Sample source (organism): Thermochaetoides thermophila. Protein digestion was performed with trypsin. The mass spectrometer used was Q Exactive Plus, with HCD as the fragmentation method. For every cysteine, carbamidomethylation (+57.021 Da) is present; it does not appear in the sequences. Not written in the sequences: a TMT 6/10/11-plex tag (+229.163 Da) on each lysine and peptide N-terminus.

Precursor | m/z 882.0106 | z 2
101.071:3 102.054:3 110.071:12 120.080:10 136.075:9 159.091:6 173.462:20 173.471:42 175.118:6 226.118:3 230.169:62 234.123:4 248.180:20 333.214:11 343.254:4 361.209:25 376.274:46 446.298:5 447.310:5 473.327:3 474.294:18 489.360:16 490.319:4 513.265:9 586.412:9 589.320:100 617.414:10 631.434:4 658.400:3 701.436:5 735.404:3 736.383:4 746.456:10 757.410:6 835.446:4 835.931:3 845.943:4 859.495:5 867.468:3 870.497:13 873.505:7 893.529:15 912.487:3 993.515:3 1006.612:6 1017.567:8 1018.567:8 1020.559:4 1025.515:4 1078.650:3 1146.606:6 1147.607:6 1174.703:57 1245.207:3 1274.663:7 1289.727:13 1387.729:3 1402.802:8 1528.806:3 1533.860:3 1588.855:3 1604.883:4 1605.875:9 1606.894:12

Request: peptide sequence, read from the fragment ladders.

A neutral mass of 1762.007 Da follows from the precursor at m/z 882.0106 with charge 2+.

With water plus a proton (19.018) as the starting point, the y ladder from the C-terminus reads:
y1 376.274: +357.256 = K(+229.16)
y2 489.360: +113.086 = L/I
y3 617.414: +128.054 = Q
y4 746.456: +129.042 = E
y5 893.529: +147.073 = F
y6 1006.612: +113.083 = L/I
y8 1174.703: +168.091 = a gap consistent with A + P
y9 1289.727: +115.024 = D
y10 1402.802: +113.075 = L/I
MH+ - last y ion: 360.21 = M with the terminal +229.16

Here is the b series, read from the N-terminus and starting from a proton (1.007):
b1 361.209: +360.202 = M with the terminal +229.16
b2 474.294: +113.085 = L/I
b3 589.320: +115.026 = D
b5 757.410: +168.090 = a gap consistent with A + P
b6 870.497: +113.087 = L/I
b7 1017.567: +147.070 = F
b8 1146.606: +129.039 = E
b9 1274.663: +128.057 = Q
b10 1387.729: +113.066 = L/I
MH+ - H2O - last b ion: 357.27 = K(+229.16)

Combined: MLD[168.090]LFEQLK. These steps give only the mass of each gap. Read L as L or I.

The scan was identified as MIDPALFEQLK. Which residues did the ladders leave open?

Gap 168.090 -> PA (168.090)
Calculated mass 1762.010 Da; observed 1762.007 Da.

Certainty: 0.99
What each peak is:
101.071,Imm-Q
102.054,Imm-E
120.080,Imm-F
230.169,whole tag
333.214,a1
361.209,b1
376.274,y1
446.298,a2
474.294,b2
489.360,y2
589.320,b3
617.414,y3
746.456,y4
757.410,b5
870.497,b6
873.505,prec-NH3^2+
893.529,y5
1006.612,y6
1017.567,b7
1018.567,b7 isotope
1146.606,b8
1147.607,b8 isotope
1174.703,y8
1274.663,b9
1289.727,y9
1387.729,b10
1402.802,y10